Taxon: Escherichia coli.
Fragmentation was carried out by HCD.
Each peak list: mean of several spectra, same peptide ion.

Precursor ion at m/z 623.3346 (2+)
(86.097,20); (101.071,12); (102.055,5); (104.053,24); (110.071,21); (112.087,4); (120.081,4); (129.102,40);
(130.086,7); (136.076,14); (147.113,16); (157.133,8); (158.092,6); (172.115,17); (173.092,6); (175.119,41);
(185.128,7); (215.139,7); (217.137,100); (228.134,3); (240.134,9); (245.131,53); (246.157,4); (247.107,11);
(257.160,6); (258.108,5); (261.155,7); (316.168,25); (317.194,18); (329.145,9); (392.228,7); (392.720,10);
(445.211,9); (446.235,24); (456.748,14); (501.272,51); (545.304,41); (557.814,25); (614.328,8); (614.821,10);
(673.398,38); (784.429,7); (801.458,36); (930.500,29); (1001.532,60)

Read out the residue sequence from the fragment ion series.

For the precursor at m/z 623.3346 in charge state 2+, the neutral mass is 1244.655 Da.

Stepping through the y ions from the C-terminus, beginning from water plus a proton (19.018):
y1 175.119: +156.101 = R
y2 246.157: +71.038 = A
y3 317.194: +71.037 = A
y4 446.235: +129.041 = E
y5 545.304: +99.069 = V
y6 673.398: +128.094 = K
y7 801.458: +128.060 = Q
y8 930.500: +129.042 = E
y9 1001.532: +71.032 = A
The last y ion falls 244.13 short of MH+, which corresponds to a gap that fits F + P, or L/I + M (order open)

b ladder, read from the N-terminal end, beginning with a proton (1.007):
b2 245.131: +244.124 = a gap that fits F + P, or L/I + M (order open)
b3 316.168: +71.037 = A
b4 445.211: +129.043 = E

These singly charged ions give only part of the sequence: [244.124]AEQKVEAAR.

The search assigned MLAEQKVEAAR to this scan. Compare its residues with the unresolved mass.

244.124 Da is ML, whose residues add up to 244.125.
The peptide's calculated mass is 1244.655 Da.

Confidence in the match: confident, 99%
Annotated peaks:
mz,ion
217.137,a2
1001.532,y9
245.131,b2
501.272,y9^2
175.119,y1
545.304,y5
673.398,y6
801.458,y7
930.500,y8
316.168,b3
557.814,y10^2
446.235,y4
104.053,imm. M
86.097,imm. L/I
317.194,y3
456.748,y8-H2O^2
101.071,imm. Q
614.821,precursor-NH3^2
392.720,y7-NH3^2
445.211,b4
329.145,int AEQ
614.328,precursor-H2O^2
157.133,int LA-CO
185.128,int LA
784.429,y7-NH3
392.228,y7-H2O^2
158.092,y1-NH3
257.160,int QK
102.055,imm. E
258.108,int EQ
246.157,y2
112.087,imm. R-NH3